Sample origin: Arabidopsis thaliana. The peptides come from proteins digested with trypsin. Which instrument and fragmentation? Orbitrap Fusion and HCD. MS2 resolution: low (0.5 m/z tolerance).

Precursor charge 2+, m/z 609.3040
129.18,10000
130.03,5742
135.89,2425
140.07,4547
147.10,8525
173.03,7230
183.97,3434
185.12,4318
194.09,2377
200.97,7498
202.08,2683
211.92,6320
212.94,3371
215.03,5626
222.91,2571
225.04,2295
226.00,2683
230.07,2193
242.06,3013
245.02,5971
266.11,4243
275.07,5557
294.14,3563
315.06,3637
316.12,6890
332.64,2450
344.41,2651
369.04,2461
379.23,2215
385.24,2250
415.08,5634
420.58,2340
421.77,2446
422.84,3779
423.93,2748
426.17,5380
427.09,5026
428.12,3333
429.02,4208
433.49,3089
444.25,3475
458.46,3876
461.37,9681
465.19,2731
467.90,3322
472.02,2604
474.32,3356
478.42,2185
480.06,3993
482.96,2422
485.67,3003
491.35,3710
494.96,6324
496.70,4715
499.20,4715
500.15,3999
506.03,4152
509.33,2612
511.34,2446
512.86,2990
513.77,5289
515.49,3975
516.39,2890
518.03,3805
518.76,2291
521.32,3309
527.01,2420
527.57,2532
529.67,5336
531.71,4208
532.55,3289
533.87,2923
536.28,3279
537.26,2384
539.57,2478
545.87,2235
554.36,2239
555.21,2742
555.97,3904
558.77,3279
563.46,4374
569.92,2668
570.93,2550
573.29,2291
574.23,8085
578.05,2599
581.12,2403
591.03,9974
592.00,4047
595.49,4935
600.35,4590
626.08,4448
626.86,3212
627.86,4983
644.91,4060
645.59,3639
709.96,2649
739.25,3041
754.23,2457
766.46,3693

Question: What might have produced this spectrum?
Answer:
- QTVDEALKDAQ	high

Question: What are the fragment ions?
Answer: {"147.10": "y1", "230.07": "b2", "444.25": "b4", "461.37": "y4", "555.21": "b5-H2O", "573.29": "b5", "574.23": "y5", "600.35": "precursor-H2O^2", "645.59": "y6"}

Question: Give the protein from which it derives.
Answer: Maltose/maltodextrin-binding periplasmic protein (malE, P0AEX9, Escherichia coli), residues 381 to 391.

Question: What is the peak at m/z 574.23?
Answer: Assignment for m/z 574.23: y5, i.e. the last 5 residues (LKDAQ), charge 1+.